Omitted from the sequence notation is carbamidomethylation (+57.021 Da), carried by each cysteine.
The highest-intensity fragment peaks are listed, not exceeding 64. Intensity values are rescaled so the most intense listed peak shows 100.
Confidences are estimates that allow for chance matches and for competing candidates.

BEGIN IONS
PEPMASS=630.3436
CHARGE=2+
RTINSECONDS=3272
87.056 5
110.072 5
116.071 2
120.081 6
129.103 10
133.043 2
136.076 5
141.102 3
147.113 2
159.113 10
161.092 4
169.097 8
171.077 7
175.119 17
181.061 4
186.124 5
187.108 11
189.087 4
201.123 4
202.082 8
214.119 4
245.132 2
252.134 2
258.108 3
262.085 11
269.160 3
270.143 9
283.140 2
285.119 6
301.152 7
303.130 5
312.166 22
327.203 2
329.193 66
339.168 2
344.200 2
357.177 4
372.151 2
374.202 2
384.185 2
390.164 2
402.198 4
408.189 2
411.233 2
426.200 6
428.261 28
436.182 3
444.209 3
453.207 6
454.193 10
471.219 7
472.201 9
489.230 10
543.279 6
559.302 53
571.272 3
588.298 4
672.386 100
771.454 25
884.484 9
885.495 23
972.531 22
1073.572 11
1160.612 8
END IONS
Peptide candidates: {"VSTSNVLMVPGR": "99%"}
PTMs: none
Calculated monoisotopic mass: 1258.6704 Da
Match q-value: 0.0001
Assignments:
imm N 87.06
a2 159.11
int(ST-CO) 161.09
b2-H2O 169.10
int(ST-H2O) 171.08
y1 175.12
int(NV-CO) 186.12
b2 187.11
int(ST) 189.09
int(SN) 202.08
int(NV) 214.12
int(LM) 245.13
b3-H2O 270.14
int(SNV-H2O) 283.14
int(TSN-H2O) 285.12
int(SNV) 301.15
int(TSN) 303.13
y3-NH3 312.17
int(NVL) 327.20
y3 329.19
int(VLM) 344.20
b4-H2O 357.18
int(STSN) 390.16
int(TSNV) 402.20
y4-NH3 411.23
y4 428.26
b5-H2O 471.22
b5-NH3 472.20
b5 489.23
y5 559.30
b6-NH3 571.27
b6 588.30
y6 672.39
y7 771.45
y8 885.50
y9 972.53
y10 1073.57
y11 1160.61

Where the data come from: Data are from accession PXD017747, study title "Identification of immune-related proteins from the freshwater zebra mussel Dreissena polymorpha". Species: Dreissena polymorpha. The digest was prepared with trypsin. Measured on Q Exactive HF.